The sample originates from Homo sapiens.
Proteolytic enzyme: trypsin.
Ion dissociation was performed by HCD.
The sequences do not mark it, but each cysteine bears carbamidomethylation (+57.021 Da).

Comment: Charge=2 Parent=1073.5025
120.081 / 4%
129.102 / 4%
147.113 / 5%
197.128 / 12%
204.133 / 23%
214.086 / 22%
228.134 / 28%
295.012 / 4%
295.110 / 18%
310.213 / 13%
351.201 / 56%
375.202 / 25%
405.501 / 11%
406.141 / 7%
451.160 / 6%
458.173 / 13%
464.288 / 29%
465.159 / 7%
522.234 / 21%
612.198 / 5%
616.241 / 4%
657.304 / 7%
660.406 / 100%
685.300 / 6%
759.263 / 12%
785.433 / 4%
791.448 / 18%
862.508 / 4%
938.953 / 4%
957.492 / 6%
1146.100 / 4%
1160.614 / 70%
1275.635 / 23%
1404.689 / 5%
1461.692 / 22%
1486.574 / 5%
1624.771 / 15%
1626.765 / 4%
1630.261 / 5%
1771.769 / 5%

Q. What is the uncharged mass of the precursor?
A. The value is 2144.990 Da, the product of (m/z − 1.00728) and 2.

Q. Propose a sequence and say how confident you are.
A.
1. VQFM[Oxidation]YGEDPSNAMPVIFGK (0.99)

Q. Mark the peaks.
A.
| m/z | ion |
|---|---|
| 120.081 | F immonium |
| 129.102 | y1-H2O |
| 147.113 | y1 |
| 197.128 | int. PV |
| 204.133 | y2 |
| 228.134 | b2 |
| 295.110 | int. FM[Oxidation] |
| 310.213 | int. PVI |
| 351.201 | y3 |
| 375.202 | b3 |
| 458.173 | int. FM[Oxidation]Y |
| 464.288 | y4 |
| 465.159 | int. YGED |
| 522.234 | b4 |
| 657.304 | a5 |
| 660.406 | y6 |
| 685.300 | b5 |
| 791.448 | y7 |
| 1160.614 | y11 |
| 1275.635 | y12 |
| 1404.689 | y13 |
| 1461.692 | y14 |
| 1486.574 | b13 |
| 1624.771 | y15 |

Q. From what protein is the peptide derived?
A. Dedicator of cytokinesis protein 7 (DOCK7, Q96N67), residues 587 to 605.

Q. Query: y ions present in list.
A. y1, y2, y3, y4, y6, y7, y11, y12, y13, y14 and y15.

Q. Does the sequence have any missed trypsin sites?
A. None present.